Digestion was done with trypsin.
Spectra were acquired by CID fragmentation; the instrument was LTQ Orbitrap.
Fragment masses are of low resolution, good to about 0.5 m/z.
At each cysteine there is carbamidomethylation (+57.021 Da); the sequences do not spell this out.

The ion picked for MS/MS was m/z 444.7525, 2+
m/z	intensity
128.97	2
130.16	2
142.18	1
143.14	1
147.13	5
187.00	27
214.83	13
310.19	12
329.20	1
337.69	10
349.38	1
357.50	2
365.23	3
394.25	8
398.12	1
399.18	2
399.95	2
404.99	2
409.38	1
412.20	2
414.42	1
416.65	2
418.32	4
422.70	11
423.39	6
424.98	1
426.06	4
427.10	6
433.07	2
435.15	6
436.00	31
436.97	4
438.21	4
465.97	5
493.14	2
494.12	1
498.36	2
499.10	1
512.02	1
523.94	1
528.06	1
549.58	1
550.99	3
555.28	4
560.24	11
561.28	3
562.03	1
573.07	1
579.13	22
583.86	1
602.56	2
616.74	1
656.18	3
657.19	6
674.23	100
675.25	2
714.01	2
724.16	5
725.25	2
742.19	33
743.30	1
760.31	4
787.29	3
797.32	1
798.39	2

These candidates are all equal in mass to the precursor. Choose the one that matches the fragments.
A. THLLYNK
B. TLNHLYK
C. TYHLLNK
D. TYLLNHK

The answer is B.

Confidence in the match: 0.99
Interpreted peaks:
* 147.13 = y1 +K
* 310.19 = y2 +Y
* 560.24 = y4 +HL
* 674.23 = y5 +N
* 337.69 = y5++
* 787.29 = y6 +L
* 394.25 = y6++
* 214.83 = b2 +TL
* 465.97 = b4 +NH
* 579.13 = b5 +L
* 742.19 = b6 +Y
* 128.97 = y1-H2O
* 657.19 = y5-NH3
* 724.16 = b6-H2O
* 187.00 = a2
* 438.21 = a4
* 436.00 = p-H2O++
* 675.25 = y5 iso1
* 743.30 = b6 iso1